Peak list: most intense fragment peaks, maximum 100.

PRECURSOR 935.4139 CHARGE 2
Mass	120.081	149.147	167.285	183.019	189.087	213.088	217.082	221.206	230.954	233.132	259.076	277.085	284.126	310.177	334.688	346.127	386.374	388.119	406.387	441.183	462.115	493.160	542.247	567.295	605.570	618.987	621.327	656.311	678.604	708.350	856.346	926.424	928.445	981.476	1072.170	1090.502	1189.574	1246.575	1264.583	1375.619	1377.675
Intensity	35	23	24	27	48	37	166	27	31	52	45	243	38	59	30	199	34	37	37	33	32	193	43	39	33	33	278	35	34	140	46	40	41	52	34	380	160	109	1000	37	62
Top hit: SEEM[+15.9949]LPGESWSPDVYK
Probability correct: 99%
Mods: oxidation on M4 | Elemental formula: C82H120N18O30S | Precursor mass error: -0.3 ppm | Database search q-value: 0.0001 | Residues whose order the peaks leave open: S1-E2, P6-E8, S9-W10, P12-V14, Y15-K16
Interpreted peaks:
189.087	a2+
213.088	internal-PD
217.082	b2+
259.076	internal-EM[+15.9949]-H2O
277.085	internal-EM[+15.9949]
284.126	internal-PGE
310.177	y2+
346.127	b3+
493.160	b4+
542.247	b5-CH4SO+
621.327	y5+
708.350	y6+
926.424	precursor-H2O++
981.476	y8+
1246.575	y11-H2O+
1264.583	y11+
1377.675	y12+

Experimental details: Species listed for the study: Spodoptera frugiperda and Trichoplusia ni. Recorded for this sample: strain: High Five; material: cells; extract: tryptic peptides, high pH reversed-phase prefractionated; method: MaxQuant Andromeda peak list, HCD FTMS. Digested with trypsin. Fragments with a clear isotope pattern were recalculated as singly charged ions.